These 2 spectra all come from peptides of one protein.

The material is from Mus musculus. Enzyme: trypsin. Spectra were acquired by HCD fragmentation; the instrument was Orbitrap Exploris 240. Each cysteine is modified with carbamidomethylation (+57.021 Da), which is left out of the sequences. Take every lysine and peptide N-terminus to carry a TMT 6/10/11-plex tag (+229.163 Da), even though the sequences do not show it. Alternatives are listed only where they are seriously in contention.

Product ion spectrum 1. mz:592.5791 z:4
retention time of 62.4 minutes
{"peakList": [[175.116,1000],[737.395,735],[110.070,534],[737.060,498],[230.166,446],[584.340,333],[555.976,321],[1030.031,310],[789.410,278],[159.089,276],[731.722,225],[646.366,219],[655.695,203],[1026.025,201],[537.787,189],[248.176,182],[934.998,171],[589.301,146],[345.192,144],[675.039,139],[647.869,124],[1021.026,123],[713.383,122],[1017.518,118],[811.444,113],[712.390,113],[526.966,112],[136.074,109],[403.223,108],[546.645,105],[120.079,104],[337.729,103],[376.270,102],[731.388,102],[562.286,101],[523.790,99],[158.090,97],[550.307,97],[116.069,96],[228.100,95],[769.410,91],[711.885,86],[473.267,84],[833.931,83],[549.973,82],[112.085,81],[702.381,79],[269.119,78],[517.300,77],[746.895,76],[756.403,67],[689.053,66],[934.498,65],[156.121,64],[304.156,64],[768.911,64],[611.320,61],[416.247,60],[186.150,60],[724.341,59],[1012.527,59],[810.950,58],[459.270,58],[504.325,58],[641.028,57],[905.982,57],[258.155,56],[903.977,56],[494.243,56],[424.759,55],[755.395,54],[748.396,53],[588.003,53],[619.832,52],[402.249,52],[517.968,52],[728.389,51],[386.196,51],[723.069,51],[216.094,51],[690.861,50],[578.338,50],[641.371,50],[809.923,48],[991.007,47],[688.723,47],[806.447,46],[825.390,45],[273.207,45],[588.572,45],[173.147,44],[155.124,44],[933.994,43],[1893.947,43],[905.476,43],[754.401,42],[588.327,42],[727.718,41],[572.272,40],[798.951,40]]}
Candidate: DKENEFKSLWVER (confidence 99%)
Annotation:
175.116  y1
230.166  whole tag
555.976  b8^3+
789.410  y6
159.089  imm(W)
655.695  b10^3+
537.787  b5^2+
589.301  y4
345.192  b1
675.039  y12^3+
712.390  y9^2+ isotope
526.966  b7^3+
403.223  y3
120.079  imm(F)
158.090  y1-NH3
769.410  y10^2+ isotope
711.885  y9^2+
473.267  b4^2+
112.085  imm(R-NH3)
702.381  y5
689.053  b11^3+ isotope
304.156  y2
768.911  y10^2+
611.320  b6^2+
416.247  b3^2+
386.196  y3-NH3
688.723  b11^3+
588.572  prec-NH3^4+ isotope
588.327  prec-NH3^4+
572.272  y4-NH3

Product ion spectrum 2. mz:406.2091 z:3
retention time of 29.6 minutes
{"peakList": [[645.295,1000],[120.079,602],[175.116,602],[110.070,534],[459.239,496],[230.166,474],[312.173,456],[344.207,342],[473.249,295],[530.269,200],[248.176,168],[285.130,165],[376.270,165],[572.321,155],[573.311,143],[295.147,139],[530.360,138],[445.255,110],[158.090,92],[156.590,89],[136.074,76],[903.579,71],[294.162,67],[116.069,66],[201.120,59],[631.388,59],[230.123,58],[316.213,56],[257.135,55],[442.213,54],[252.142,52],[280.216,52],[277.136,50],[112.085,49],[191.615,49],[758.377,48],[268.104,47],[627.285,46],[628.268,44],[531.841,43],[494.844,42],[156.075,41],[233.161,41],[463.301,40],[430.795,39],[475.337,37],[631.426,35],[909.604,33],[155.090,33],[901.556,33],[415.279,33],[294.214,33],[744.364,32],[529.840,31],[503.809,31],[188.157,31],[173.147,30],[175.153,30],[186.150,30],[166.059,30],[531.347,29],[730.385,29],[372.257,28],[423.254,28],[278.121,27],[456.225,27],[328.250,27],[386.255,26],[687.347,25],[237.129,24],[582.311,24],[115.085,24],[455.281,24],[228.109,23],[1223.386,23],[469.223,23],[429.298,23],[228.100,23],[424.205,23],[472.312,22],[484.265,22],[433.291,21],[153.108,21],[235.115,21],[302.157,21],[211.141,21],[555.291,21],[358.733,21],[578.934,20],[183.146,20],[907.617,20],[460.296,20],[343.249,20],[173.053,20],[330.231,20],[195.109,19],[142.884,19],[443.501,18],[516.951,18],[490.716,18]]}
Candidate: NEGDLFHR (confidence 99%)
Annotation:
645.295  b4
120.079  imm(F)
175.116  y1
110.070  imm(H)
459.239  y3
230.166  whole tag
312.173  y2
344.207  b1
473.249  b2
530.269  b3
285.130  internal-FH
572.321  y4
295.147  y2-NH3
445.255  a2
158.090  y1-NH3
156.590  y2^2+
294.162  y2-H2O
230.123  y3^2+
316.213  a1
257.135  internal-FH-CO
442.213  y3-NH3
112.085  imm(R-NH3)
758.377  b5
627.285  b4-H2O
628.268  b4-NH3
744.364  y6
730.385  a5
456.225  b2-NH3
687.347  y5
555.291  y4-NH3
173.053  internal-GD

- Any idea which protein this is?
  Dedicator of cytokinesis protein 4 (Dock4, P59764).